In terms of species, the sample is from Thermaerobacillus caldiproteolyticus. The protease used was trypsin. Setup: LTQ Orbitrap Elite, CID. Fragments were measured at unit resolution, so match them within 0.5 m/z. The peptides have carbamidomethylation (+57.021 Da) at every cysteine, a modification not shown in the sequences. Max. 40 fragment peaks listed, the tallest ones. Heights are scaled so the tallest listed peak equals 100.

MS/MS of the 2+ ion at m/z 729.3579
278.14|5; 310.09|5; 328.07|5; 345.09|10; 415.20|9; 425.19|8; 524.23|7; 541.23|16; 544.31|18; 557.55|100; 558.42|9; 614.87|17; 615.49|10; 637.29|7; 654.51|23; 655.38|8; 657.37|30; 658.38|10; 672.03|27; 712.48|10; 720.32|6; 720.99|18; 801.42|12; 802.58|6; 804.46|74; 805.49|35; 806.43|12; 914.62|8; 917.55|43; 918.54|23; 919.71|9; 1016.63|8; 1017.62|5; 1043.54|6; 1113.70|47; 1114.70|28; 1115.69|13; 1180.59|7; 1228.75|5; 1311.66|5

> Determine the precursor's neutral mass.
Neutral mass: 1456.701 Da; formula: (m/z − 1.00728) × 2.

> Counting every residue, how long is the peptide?
12 residues.

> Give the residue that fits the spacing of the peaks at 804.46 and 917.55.
Observed difference: 113.09. Matching residue: leucine or isoleucine (L/I). Residue mass: 113.08.

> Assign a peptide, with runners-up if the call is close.
DNDPVIFLEHMK, probability 99%

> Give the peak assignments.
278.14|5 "y_2"; 310.09|5 "?"; 328.07|5 "b_3-NH3"; 345.09|10 "b_3"; 415.20|9 "y_3"; 425.19|8 "b_4-NH3"; 524.23|7 "b_5-NH3"; 541.23|16 "b_5"; 544.31|18 "y_4"; 557.55|100 "y_9²⁺"; 558.42|9 "?"; 614.87|17 "y_10²⁺"; 615.49|10 "?"; 637.29|7 "b_6-NH3"; 654.51|23 "b_6"; 655.38|8 "b_6 M+1"; 657.37|30 "y_5"; 658.38|10 "y_5 M+1"; 672.03|27 "y_11²⁺"; 712.48|10 "?"; 720.32|6 "parent-H2O²⁺"; 720.99|18 "?"; 801.42|12 "b_7"; 802.58|6 "b_7 M+1"; 804.46|74 "y_6"; 805.49|35 "y_6 M+1"; 806.43|12 "?"; 914.62|8 "b_8"; 917.55|43 "y_7"; 918.54|23 "y_7 M+1"; 919.71|9 "?"; 1016.63|8 "y_8"; 1017.62|5 "y_8 M+1"; 1043.54|6 "b_9"; 1113.70|47 "y_9"; 1114.70|28 "y_9 M+1"; 1115.69|13 "?"; 1180.59|7 "b_10"; 1228.75|5 "y_10"; 1311.66|5 "b_11"

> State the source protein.
Pyruvate dehydrogenase E1 component beta subunit (HNR31_000920, A0A7W0BY17), residues 164 to 175.

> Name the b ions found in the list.
b3, b5, b6, b7, b8, b9, b10 and b11.

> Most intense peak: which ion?
m/z 557.55: y_9²⁺, the last 9 residues (PVIFLEHMK), charge 2+.

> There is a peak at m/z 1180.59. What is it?
m/z 1180.59, ion b_10, the first 10 residues (DNDPVIFLEH), charge 1+.